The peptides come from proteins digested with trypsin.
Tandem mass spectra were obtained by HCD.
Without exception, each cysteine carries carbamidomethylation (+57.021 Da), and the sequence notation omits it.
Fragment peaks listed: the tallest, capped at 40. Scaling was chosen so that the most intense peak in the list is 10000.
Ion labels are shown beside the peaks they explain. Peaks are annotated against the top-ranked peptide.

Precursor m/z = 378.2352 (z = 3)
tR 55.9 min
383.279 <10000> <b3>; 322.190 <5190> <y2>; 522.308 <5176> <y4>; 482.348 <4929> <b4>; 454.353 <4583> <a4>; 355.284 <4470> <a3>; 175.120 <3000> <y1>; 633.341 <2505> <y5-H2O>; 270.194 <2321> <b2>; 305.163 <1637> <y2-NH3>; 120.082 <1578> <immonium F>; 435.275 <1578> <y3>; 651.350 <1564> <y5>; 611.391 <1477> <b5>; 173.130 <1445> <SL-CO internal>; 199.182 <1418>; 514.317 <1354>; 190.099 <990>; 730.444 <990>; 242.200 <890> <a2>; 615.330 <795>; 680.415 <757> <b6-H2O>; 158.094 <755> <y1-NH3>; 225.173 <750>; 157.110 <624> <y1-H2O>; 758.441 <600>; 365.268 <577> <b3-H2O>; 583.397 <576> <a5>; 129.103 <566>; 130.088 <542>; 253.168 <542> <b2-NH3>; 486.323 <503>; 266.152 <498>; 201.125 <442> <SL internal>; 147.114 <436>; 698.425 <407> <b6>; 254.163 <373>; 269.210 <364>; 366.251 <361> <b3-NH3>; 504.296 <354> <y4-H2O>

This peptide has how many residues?
It has 9 residues.

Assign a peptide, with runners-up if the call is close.
1) RLLVESLFR [confident]